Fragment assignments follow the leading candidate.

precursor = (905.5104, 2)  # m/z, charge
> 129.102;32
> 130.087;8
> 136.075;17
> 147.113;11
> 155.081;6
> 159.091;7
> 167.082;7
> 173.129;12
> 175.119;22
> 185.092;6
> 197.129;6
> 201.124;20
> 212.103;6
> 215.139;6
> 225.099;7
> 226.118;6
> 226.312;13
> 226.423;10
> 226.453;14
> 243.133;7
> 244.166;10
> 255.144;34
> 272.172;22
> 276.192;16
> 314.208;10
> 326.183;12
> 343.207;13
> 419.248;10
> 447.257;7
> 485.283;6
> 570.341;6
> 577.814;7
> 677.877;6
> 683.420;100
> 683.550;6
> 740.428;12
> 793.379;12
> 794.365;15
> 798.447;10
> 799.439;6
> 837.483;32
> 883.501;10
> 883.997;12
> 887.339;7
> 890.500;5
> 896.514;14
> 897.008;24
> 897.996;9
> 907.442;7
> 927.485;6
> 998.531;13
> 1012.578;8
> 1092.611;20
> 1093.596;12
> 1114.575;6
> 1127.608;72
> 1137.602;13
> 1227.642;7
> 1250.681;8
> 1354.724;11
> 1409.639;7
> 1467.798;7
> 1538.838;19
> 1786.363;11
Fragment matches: 175.119: y1 +R, 272.172: y2 +P, 343.207: y3 +A, 570.341: y5 +NI, 683.420: y6 +L, 798.447: y7 +D, 927.485: y8 +E, 998.531: y9 +A, 577.814: y10 2+ +R, 201.124: b2 +SL, 314.208: b3 +L, 1012.578: b9, 1127.608: b10 +D, 1354.724: b12 +LN, 677.877: b12 2+, 1467.798: b13 +I, 1538.838: b14 +A, 255.144: y2-NH3, 326.183: y3-NH3, 1137.602: y10-NH3, 1250.681: y11-NH3, 173.129: a2, 896.514: parent-H2O 2+, 897.008: parent-NH3 2+, 197.129: internal-LT-H2O, 215.139: internal-LT
First choice: SLLTQLRAEDLNIAPR, 0.99
Monoisotopic mass: 1809.0108 Da
Share of listed intensity explained: 55%
Bond coverage: 12 of 15
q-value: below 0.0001
Measured neutral mass: 1809.006 Da

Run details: The sample was sourced from Homo sapiens. Recorded for this sample: strain: HEK293; material: cell lysate; extract: GFP-Trap affinity pull-down. The proteins were cleaved with trypsin. The instrument was Q Exactive HF-X, and the fragmentation method was HCD.